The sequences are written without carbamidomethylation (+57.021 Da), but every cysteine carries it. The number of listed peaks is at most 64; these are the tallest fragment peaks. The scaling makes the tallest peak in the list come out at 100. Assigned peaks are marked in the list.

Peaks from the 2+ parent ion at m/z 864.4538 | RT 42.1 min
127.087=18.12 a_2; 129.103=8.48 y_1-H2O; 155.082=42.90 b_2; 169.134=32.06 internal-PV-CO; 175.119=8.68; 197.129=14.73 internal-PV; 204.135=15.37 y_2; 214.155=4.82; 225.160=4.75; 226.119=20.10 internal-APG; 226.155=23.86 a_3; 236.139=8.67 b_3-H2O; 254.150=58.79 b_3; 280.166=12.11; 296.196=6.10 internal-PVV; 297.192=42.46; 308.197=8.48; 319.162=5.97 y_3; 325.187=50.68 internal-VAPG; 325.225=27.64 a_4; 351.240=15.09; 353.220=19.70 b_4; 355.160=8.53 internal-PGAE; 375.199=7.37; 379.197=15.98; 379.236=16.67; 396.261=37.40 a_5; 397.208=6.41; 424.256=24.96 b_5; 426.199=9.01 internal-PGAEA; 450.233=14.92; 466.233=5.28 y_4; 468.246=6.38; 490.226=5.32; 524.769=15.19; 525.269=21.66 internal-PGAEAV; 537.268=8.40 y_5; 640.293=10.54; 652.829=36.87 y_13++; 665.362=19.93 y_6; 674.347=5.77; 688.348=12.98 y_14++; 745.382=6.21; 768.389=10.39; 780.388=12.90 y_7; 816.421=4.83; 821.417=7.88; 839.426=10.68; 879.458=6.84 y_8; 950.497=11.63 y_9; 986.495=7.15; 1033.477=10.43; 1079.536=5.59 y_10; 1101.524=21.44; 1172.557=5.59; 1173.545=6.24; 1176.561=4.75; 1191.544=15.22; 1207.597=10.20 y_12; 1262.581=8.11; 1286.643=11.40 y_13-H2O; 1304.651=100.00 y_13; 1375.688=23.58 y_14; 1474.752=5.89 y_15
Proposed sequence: GPVVAPGAEAVDKAFDGK [0.99]
Error: +2.3 ppm; Matched intensity: 69%; Cleavages seen: 14 of 17; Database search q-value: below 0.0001; Measured neutral mass: 1726.893 Da

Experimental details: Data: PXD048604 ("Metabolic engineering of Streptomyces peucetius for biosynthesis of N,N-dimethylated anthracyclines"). Source organism: Streptomyces peucetius subsp. caesius. The proteins were cleaved with trypsin. Acquired on Q Exactive HF with HCD.